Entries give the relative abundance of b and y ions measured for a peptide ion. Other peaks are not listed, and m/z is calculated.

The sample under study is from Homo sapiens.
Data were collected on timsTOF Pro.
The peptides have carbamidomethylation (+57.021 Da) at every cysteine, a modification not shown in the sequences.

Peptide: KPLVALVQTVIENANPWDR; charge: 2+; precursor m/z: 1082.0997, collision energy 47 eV
509.345	21	b5+
573.278	40	y4+
622.429	25	b6+
687.321	100	y5+
721.497	39	b7+
1291.798	5	b12+
1314.644	12	y11+

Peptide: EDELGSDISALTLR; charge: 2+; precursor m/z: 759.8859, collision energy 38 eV
374.119	80	b3+
573.372	54	y5+
660.404	42	y6+
773.488	58	y7+
859.368	52	b8+
888.515	61	y8+
975.547	100	y9+
1032.568	60	y10+
1145.652	44	y11+

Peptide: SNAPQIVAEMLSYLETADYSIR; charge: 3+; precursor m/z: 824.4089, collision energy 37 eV
375.235	68	y3+
498.231	69	b5+
538.298	64	y4+
611.315	56	b6+
653.325	100	y5+
710.383	46	b7+
724.362	44	y6+
781.420	18	b8+
825.410	14	y7+
910.463	49	b9+
954.453	33	y8+
1041.503	79	b10+
1067.537	38	y9+
1154.587	30	b11+
1317.632	28	y11+
1430.716	33	y12+

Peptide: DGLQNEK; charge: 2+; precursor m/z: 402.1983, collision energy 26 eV
390.198	100	y3+
518.257	99	y4+
528.241	51	b5+
631.341	78	y5+
688.362	36	y6+

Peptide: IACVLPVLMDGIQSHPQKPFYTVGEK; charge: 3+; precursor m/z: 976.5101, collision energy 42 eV
333.177	26	y3+
345.159	30	b3+
444.228	55	b4+
533.293	34	y5+
534.790	43	y9++
557.312	33	b5+
696.356	44	y6+
759.391	39	y13++
843.425	15	y7+
866.517	20	b8+
965.987	32	y17++
1031.507	100	y18++
1043.053	38	b19++
1088.049	29	y19++
1116.587	29	b20++
1169.606	28	b11+
1186.109	48	y21++
1242.651	33	y22++
1248.643	21	b22++
1292.186	16	y23++
1293.684	28	y11+

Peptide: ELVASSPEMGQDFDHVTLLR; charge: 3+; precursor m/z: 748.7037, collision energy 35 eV
243.134	90	b2+
342.202	86	b3+
401.287	44	y3+
427.248	100	y7++
502.335	39	y4+
558.296	59	y9++
587.304	44	b6+
601.403	57	y5+
650.836	78	y11++
716.356	99	y12++
738.462	48	y6+
829.404	52	y14++
853.489	34	y7+
872.920	84	y15++
916.436	86	y16++
951.954	73	y17++
1000.557	42	y8+
1001.461	34	b10+
1001.489	57	y18++
1115.584	30	y9+
1300.664	32	y11+
1431.705	49	y12+

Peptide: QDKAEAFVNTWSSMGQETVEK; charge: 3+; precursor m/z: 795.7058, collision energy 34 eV
461.221	72	y8++
548.253	60	y10++
552.770	39	b10++
605.314	45	y5+
641.293	54	y11++
643.305	55	b6+
790.373	60	b7+
790.394	37	y7+
798.362	100	b14++
889.441	30	b8+
921.435	46	y8+
1008.467	24	y9+
1055.481	54	b19++
1095.499	40	y10+
1104.532	69	b10+
1120.002	57	b20++
1129.026	48	y20++
1290.611	40	b11+
1382.626	26	y12+
1496.669	34	y13+

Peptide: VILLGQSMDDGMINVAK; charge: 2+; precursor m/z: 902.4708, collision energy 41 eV
326.244	66	b3+
431.261	54	y4+
439.328	72	b4+
544.345	45	y5+
624.408	54	b6+
675.386	77	y6+
711.440	70	b7+
732.407	66	y7+
847.434	77	y8+
962.461	16	y9+
1093.502	57	y10+
1180.534	46	y11+
1260.596	20	b12+
1365.614	100	y13+
1478.698	52	y14+

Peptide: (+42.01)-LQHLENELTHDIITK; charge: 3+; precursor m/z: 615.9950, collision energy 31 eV
284.160	67	b2+
414.235	86	y7++
421.219	54	b3+
453.719	91	b7++
510.261	68	b8++
534.303	50	b4+
589.356	54	y5+
592.320	74	y10++
663.346	61	b5+
686.828	100	b11++
713.383	54	y12++
726.414	32	y6+
743.370	37	b12++
777.389	43	b6+
781.912	40	y13++
827.462	39	y7+
906.432	85	b7+
940.546	98	y8+
1019.516	81	b8+

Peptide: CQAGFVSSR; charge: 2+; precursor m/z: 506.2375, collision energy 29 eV
289.096	100	b2+
349.183	29	y3+
360.134	35	b3+
448.251	17	y4+
595.320	38	y5+
652.341	35	y6+
723.378	86	y7+
851.437	38	y8+

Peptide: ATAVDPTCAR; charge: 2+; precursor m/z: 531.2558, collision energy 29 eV
458.225	56	b5+
507.234	38	y4+
555.277	32	b6+
604.287	100	y5+
719.314	45	y6+
816.356	13	b8+
818.383	31	y7+
889.420	31	y8+

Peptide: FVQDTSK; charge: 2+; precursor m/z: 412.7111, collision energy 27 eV
234.145	83	y2+
335.193	34	y3+
375.203	45	b3+
450.219	61	y4+
578.278	100	y5+
677.346	49	y6+